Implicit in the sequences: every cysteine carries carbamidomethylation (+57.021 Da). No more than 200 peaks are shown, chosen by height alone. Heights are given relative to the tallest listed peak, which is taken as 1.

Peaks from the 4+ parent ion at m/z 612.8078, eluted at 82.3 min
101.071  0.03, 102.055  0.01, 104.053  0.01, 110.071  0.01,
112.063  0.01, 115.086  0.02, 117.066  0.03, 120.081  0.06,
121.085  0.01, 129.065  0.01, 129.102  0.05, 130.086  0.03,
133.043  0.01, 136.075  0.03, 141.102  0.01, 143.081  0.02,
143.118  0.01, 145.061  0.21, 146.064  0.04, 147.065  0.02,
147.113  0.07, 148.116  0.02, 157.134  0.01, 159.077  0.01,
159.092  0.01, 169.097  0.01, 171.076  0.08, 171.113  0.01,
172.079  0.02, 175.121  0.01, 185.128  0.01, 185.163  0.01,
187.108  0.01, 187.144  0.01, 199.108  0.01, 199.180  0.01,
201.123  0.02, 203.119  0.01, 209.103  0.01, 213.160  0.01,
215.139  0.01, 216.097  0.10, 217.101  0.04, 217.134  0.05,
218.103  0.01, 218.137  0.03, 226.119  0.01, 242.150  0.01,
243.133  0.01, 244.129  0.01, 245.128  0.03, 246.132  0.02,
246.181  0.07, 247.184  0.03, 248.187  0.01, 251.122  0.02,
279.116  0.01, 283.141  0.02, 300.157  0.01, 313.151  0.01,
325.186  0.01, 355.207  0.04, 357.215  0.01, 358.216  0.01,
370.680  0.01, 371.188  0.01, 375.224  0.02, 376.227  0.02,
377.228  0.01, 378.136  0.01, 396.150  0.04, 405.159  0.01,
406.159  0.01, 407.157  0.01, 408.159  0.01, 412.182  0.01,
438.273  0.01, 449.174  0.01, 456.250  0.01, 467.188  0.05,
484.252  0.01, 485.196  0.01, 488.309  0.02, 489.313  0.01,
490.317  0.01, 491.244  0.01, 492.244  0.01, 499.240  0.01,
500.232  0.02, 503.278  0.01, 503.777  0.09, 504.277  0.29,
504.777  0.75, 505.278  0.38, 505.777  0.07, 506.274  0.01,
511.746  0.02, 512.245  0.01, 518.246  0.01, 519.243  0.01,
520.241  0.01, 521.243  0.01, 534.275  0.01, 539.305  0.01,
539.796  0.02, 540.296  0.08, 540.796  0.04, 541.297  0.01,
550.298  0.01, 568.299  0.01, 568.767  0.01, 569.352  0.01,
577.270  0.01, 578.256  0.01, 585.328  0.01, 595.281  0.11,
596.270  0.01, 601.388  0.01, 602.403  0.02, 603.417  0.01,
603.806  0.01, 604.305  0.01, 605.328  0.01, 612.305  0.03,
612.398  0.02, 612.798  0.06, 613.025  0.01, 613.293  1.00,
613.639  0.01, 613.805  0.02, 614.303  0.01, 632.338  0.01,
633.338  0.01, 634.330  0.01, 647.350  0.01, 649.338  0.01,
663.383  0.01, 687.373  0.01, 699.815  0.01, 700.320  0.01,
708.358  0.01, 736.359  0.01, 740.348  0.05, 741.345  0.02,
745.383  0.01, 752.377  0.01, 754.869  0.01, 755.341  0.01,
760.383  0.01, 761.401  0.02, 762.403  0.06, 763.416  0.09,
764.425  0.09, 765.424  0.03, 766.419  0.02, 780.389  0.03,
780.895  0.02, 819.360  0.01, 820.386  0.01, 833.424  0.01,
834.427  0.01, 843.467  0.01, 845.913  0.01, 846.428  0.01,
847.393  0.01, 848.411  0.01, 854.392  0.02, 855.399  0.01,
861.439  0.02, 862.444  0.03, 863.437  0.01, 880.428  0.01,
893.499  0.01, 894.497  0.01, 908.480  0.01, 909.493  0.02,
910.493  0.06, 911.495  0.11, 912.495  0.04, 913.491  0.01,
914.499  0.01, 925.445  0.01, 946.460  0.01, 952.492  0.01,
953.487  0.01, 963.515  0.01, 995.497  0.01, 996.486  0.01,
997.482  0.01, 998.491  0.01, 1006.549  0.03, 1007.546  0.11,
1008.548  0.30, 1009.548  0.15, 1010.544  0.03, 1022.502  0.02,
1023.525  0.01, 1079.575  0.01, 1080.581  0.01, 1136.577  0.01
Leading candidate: AATPGAVILQQFDNPANPAMHER
Probability correct: 90%
Monoisotopic mass: 2447.2016 Da; Precursor error: +0.2 ppm; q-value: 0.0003; Residues whose order the peaks leave open: P4-V7, I8-Q11, F12-D13, P18-E22
Annotation:
120.081 → immonium F
740.348 → y6
101.071 → immonium Q
854.392 → y7
1022.502 → y9
511.746 → y9^2+
115.086 → a2
741.345 → y6 isotope
143.081 → b2
244.129 → b3
102.055 → immonium E
663.383 → b8-18
568.299 → b7
175.121 → y1
512.245 → y9^2+ isotope
110.071 → immonium H
370.680 → y6^2+
925.445 → y8
226.119 → b3-18
755.341 → y13-17^2+
550.298 → b7-18
700.320 → y12^2+ isotope
855.399 → y7 isotope
313.151 → y5-18^2+
819.360 → y14-17^2+
699.815 → y12^2+
104.053 → immonium M
121.085 → immonium F isotope
568.767 → y10^2+

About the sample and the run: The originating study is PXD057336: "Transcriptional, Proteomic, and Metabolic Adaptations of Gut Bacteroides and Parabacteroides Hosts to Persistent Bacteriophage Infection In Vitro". The protein sample was treated with trypsin for digestion. MS2 spectra: HCD, acquired on Orbitrap Exploris 480.